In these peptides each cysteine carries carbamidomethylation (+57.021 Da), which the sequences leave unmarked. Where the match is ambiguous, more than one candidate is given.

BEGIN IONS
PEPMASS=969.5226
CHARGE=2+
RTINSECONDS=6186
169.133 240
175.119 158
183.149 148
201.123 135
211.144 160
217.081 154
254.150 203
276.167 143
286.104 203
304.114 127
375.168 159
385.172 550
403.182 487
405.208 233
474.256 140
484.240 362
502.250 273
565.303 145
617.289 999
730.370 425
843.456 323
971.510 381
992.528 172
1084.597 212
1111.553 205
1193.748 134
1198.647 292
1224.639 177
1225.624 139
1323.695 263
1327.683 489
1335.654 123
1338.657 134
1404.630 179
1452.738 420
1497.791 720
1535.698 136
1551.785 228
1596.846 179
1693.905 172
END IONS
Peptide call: LMPVGIENLQLIPDETR
ID confidence: near certain, 99%
Competing matches: none in contention
Modifications: none; Formula: C85H144N22O27S; Bonds covered: 13 of 16; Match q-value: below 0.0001; Measured neutral mass: 1937.031 Da
What each peak is: y5 (617.289), y13 (1497.791), y11 (1327.683), y6 (730.370), y8 (971.510), y7 (843.456), y10 (1198.647), y3 (405.208), y9 (1084.597), internal-PVG (254.150), y14 (1596.846), y15 (1693.905), internal-IP (211.144), y1 (175.119), internal-IP-CO (183.149), y2 (276.167)

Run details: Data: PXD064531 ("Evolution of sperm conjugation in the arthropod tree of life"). Experimental condition: organism: Cuerna striata; material: spermatostyles (pooled from several males); extract: SDS-PAGE gel slice, in-gel tryptic digest; fraction: gel slice 2. Proteins were digested with trypsin. Which instrument? Orbitrap Fusion Lumos.